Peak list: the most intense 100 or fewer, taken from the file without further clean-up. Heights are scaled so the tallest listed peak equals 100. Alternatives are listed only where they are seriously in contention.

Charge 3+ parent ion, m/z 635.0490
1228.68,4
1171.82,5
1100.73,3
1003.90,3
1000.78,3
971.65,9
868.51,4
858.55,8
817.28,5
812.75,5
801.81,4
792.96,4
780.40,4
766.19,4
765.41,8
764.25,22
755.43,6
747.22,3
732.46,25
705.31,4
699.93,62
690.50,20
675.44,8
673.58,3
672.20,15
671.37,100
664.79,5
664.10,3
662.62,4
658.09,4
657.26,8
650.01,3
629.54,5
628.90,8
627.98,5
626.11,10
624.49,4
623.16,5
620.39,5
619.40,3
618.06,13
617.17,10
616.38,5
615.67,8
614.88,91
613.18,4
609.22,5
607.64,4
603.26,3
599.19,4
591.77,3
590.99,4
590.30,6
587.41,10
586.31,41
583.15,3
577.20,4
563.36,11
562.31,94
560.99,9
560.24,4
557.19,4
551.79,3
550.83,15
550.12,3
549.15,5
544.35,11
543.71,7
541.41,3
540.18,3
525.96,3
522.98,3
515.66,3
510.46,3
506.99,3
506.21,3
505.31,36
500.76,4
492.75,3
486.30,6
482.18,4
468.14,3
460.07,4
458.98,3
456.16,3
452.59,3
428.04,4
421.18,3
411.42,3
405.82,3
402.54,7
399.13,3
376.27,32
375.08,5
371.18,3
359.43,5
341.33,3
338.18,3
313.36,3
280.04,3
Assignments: y1 = 376.27; y2 = 505.31; y2 isotope = 506.21; y3-H2O = 544.35; b8 2+ = 550.83; y3 = 562.31; y3 isotope = 563.36; b9 2+ = 586.31; b10 2+ = 614.88; b11 2+ = 671.37; y4 = 675.44; b4 = 690.50; b12 2+ = 699.93; y5 = 732.46; b13 2+ = 764.25; b6 = 858.55; b7 = 971.65; b8 = 1100.73; b10 = 1228.68
Potential peptides:
1) [TMT6plex]-LSFIPAIEAGIGEK[TMT6plex] (confidence 99%)
Modified residues: a TMT 6/10/11-plex tag on the N-terminus and a TMT 6/10/11-plex tag on K14
Molecular formula: C83[13C]8H149N17[15N]2O24
Precursor error: +1.0 ppm
Explained intensity: 62%
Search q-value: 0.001
From protein: Lysine--tRNA ligase (PAPYR_3512, A0ABQ8UMQ7)
Observed mass: 1902.125 Da
Order not shown by the fragments: L1-I4, P5-A6

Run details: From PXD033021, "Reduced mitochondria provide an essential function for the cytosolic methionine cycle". The material is from Paratrimastix pyriformis. Conditions of this sample: material: cells; tmt channels: differential centrifugation subcellular fractions (LOPIT). Digest: trypsin. Instrument and fragmentation method: Orbitrap Fusion, CID. Fragment m/z values are accurate only to about 0.5.